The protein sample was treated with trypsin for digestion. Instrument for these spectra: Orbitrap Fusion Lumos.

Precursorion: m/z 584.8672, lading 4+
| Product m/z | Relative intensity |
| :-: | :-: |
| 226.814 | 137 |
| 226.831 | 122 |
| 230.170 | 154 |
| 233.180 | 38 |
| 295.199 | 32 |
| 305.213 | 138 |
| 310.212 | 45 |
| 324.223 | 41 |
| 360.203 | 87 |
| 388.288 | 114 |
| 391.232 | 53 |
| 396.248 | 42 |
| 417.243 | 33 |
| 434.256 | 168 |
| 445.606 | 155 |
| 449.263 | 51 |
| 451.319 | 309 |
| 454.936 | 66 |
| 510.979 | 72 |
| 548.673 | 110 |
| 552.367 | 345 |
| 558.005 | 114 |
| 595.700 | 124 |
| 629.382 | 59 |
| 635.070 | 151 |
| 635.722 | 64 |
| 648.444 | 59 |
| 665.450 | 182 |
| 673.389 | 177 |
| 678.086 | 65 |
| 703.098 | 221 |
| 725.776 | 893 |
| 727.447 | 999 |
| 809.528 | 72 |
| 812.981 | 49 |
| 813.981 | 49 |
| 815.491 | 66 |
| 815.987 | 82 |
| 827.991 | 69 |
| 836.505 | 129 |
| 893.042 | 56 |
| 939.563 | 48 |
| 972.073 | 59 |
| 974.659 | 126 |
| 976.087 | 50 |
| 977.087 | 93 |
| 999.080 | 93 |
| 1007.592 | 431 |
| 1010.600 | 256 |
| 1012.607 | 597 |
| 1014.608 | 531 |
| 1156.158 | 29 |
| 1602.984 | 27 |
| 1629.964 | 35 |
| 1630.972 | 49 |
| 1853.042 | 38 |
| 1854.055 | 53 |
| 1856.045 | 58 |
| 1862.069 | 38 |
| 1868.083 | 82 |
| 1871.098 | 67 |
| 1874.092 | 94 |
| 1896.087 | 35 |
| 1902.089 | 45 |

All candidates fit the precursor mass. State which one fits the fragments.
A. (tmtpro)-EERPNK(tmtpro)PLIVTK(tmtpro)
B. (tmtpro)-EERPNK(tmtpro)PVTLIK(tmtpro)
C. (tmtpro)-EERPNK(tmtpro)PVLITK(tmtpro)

(C)

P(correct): 99%
Ions assigned:
305.213 → cleaved tag
310.212 → int. PVL
324.223 → y3-H2O^2
360.203 → b3^2
434.256 → b1
451.319 → y1
454.936 → b6^3
552.367 → y2
558.005 → b9^3
595.700 → b10^3
629.382 → b11^3
635.070 → y11^3
665.450 → y3
673.389 → b6-NH3^2
809.528 → y9^2
827.991 → b9-NH3^2
836.505 → b9^2
893.042 → b10^2
974.659 → y6